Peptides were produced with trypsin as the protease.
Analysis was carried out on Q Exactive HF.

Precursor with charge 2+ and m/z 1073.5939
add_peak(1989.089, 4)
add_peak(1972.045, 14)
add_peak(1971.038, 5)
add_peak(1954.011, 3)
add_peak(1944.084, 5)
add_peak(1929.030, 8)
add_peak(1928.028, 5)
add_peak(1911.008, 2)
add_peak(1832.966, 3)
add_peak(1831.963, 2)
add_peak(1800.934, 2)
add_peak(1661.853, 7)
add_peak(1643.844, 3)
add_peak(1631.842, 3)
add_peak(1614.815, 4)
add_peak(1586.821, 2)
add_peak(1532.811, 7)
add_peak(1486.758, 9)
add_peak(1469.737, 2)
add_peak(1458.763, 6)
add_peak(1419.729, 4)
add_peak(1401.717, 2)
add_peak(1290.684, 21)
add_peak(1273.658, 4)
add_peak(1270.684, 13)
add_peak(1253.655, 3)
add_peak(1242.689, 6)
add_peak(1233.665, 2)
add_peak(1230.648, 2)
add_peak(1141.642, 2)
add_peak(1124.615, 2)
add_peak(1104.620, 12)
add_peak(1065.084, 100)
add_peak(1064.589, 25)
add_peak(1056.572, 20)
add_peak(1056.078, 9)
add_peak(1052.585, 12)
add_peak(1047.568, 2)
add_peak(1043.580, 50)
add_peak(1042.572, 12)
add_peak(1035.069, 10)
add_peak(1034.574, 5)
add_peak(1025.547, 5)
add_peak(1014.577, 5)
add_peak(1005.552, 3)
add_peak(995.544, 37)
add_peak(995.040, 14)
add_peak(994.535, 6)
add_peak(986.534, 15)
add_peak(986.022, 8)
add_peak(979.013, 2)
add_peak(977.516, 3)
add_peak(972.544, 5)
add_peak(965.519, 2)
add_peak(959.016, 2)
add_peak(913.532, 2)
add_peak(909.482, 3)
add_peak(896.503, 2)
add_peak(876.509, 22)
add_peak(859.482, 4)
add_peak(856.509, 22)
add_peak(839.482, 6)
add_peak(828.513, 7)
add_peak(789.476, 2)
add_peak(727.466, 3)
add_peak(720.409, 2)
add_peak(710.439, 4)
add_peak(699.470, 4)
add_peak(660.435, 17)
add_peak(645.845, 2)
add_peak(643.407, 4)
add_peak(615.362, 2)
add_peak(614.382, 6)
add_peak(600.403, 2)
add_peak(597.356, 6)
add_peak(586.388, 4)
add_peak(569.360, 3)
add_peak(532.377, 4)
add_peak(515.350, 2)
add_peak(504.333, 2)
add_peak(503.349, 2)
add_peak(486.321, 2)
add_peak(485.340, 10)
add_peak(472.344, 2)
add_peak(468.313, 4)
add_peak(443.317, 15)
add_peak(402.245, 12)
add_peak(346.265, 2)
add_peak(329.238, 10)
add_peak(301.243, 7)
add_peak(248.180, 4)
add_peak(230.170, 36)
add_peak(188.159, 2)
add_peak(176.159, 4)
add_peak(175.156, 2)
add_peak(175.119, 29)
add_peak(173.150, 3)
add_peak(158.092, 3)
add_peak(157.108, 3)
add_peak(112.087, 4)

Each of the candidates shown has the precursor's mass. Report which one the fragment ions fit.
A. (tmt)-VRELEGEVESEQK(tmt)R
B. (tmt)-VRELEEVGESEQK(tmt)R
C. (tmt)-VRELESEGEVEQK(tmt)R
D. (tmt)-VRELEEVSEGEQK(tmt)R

A = (tmt)-VRELEGEVESEQK(tmt)R. Ion matches (b and y): 26 for A, 23 for B, 19 for C and 19 for D.

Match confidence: 99%
Explained peaks: 112.09: immonium R-NH3 | 157.11: y1-H2O | 158.09: y1-NH3 | 175.12: y1 | 230.17: tag ion | 301.24: a1 | 329.24: b1 | 468.31: b2-NH3 | 485.34: b2 | 486.32: int QK(tmt) | 515.35: y2-NH3 | 532.38: y2 | 586.39: a3 | 597.36: b3-NH3 | 614.38: b3 | 615.36: int EQK(tmt) | 643.41: y3-NH3 | 645.85: y9++ | 660.44: y3 | 699.47: a4 | 710.44: b4-NH3 | 727.47: b4 | 789.48: y4 | 828.51: a5 | 839.48: b5-NH3 | 856.51: b5 | 859.48: y5-NH3 | 876.51: y5 | 896.50: b6-NH3 | 909.48: y13++ | 913.53: b6 | 986.53: b13++ | 1005.55: y6 | 1014.58: a7 | 1025.55: b7-NH3 | 1042.57: b7 | 1064.59: precursor-H2O++ | 1065.08: precursor-NH3++ | 1104.62: y7 | 1124.62: b8-NH3 | 1141.64: b8 | 1233.67: y8 | 1242.69: a9 | 1253.66: b9-NH3 | 1270.68: b9 | 1273.66: y9-NH3 | 1290.68: y9 | 1401.72: y10-H2O | 1419.73: y10 | 1458.76: a11 | 1469.74: b11-NH3 | 1486.76: b11 | 1532.81: y11 | 1586.82: a12 | 1614.82: b12 | 1643.84: y12-H2O | 1661.85: y12 | 1800.93: y13-NH3